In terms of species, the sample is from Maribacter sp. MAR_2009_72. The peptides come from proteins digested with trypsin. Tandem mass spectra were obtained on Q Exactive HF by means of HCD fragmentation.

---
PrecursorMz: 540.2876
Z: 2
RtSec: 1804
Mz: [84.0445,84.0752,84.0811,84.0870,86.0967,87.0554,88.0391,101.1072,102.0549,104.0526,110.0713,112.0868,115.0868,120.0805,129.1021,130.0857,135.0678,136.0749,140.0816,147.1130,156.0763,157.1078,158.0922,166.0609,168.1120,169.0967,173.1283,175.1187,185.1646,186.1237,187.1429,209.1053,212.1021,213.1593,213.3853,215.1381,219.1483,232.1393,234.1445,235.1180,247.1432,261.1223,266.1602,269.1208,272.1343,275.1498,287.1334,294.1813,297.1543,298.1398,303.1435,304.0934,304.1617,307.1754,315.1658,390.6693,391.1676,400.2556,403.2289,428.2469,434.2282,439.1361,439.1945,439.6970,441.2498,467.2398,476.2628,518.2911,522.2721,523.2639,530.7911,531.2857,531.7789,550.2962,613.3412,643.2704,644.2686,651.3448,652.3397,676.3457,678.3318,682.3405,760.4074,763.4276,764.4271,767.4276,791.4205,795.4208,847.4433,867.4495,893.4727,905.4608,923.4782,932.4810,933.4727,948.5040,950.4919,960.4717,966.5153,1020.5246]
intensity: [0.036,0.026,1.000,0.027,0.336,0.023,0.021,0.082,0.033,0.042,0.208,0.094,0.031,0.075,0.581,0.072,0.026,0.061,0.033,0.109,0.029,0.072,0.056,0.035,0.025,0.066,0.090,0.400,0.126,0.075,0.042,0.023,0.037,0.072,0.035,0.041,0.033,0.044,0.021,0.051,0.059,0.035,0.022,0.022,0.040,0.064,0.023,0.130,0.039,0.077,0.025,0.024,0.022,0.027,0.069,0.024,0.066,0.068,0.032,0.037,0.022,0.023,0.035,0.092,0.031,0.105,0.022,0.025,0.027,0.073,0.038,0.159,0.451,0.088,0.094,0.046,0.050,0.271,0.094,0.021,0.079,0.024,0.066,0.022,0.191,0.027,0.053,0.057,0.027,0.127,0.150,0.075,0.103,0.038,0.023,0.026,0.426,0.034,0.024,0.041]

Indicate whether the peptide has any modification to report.
Modifications to report: none.

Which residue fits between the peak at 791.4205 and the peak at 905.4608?
Taking the difference yields 114.0403, in agreement with asparagine (N), residue mass 114.0429.

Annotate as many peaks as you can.
y1 +R 175.1187
y5 613.3412
y5^2 307.1754
y6 +F 760.4074
y7 +Y 923.4782
b3 +RYF 467.2398
b5 +PN 678.3318
b6 +L 791.4205
b7 +N 905.4608
y1-H2O 157.1078
y1-NH3 158.0922
y2-NH3 272.1343
b2-NH3 303.1435
a6 763.4276
precursor-H2O^2 531.2857
precursor-NH3^2 531.7789
immonium L/I 86.0967
immonium N 87.0554
immonium R-NH3 112.0868
immonium F 120.0805
immonium Y 136.0749

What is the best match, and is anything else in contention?
RYFPNLNR
Conf.: very likely, 90%
Lower-ranked matches: none
Probable co-eluting peptide: KGEITFVER (2+), giving b2 186.1237, y2 304.1617, b3 315.1658, y3 403.2289, b4 428.2469, y4 550.2962, y5 651.3448, y6 764.4271, y7 893.4727, y8 950.4919